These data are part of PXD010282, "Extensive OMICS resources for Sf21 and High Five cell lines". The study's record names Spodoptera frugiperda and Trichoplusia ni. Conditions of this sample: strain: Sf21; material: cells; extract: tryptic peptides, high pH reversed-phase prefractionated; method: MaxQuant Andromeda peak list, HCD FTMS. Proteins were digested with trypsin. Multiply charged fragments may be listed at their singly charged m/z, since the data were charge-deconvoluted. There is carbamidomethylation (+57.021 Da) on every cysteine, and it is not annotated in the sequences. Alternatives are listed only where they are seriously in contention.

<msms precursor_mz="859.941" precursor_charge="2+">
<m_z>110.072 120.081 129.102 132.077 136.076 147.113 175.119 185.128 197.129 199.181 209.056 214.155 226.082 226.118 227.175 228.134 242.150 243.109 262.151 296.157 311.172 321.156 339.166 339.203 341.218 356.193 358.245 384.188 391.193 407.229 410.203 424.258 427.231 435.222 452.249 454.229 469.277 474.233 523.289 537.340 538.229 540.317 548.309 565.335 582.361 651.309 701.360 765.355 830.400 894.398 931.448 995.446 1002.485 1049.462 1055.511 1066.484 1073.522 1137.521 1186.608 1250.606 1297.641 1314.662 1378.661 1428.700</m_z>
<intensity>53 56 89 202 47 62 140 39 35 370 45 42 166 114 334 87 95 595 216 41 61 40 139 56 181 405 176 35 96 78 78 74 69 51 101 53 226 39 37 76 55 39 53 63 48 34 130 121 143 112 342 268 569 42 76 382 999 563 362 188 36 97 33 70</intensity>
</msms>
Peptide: LLNQLAATENLM(ox)ESR (prob. 99%)
Modifications: oxidation on M12; Formula: C71H123N21O26S; Calculated monoisotopic mass: 1717.8669 Da; Explained intensity: 70%; Backbone bonds with an ion: 13 of 14; Neutral mass: 1717.867 Da
Assigned peaks: 175.119 [y1], 262.151 [y2], 391.193 [y3], 538.229 [y4], 651.309 [y5], 765.355 [y6], 894.398 [y7], 995.446 [y8], 1066.484 [y9], 1137.521 [y10], 1250.606 [y11], 1378.661 [y12], 227.175 [b2], 341.218 [b3], 469.277 [b4], 582.361 [b5], 474.233 [y4-CH4SO], 701.360 [y6-CH4SO], 830.400 [y7-CH4SO], 931.448 [y8-CH4SO], 1002.485 [y9-CH4SO], 1049.462 [y9-NH3], 1073.522 [y10-CH4SO], 1186.608 [y11-CH4SO], 1314.662 [y12-CH4SO], 1428.700 [y13-CH4SO], 452.249 [b4-NH3], 565.335 [b5-NH3], 199.181 [a2], 356.193 [internal LNQ], 427.231 [internal NQLA]